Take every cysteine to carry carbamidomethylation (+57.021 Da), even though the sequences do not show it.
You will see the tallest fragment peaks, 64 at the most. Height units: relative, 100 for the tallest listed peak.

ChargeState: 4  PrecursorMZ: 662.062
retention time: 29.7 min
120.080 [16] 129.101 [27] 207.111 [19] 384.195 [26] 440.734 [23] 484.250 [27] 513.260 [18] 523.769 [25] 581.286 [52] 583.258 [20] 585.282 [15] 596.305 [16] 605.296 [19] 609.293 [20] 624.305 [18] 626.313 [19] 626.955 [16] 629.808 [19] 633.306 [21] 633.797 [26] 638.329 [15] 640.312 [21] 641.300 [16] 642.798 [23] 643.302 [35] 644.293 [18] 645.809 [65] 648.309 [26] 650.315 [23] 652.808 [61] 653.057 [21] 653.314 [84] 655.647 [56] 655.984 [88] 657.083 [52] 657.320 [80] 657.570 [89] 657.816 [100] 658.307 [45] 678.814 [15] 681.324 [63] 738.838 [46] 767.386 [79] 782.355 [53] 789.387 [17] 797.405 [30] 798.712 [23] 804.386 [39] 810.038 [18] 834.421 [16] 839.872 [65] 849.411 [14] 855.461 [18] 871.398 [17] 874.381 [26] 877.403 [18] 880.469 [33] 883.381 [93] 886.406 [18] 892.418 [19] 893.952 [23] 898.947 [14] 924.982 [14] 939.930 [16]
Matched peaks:
523.769  y11^2
581.286  y12^2
645.809  y13^2
681.324  y14^2
738.838  y15^2
782.355  y16^2
839.872  y17^2
883.381  y18^2
939.930  y19^2
626.955  y19^3
638.329  b5
767.386  b6
384.195  b6^2
880.469  b7
440.734  b7^2
484.250  b8^2
585.282  b10^2
642.798  b11^2
874.381  y18-18^2
633.797  b11-18^2
657.570  prec-18^4
657.816  prec-17^4
643.302  b11^2 M+1
Suggested sequence: RPPTWEISDSDAEDSAGSEAAARAR (prob. 0.90)
Modifications: none; Intensity explained: 47%; Bond coverage: 10 of 24; Observed mass: 2644.219 Da; Order taken from the database: R1-W5, S15-R25

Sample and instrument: Experimental condition: run type: standard. Fragmentation mode: HCD. The peptides are synthetic standards.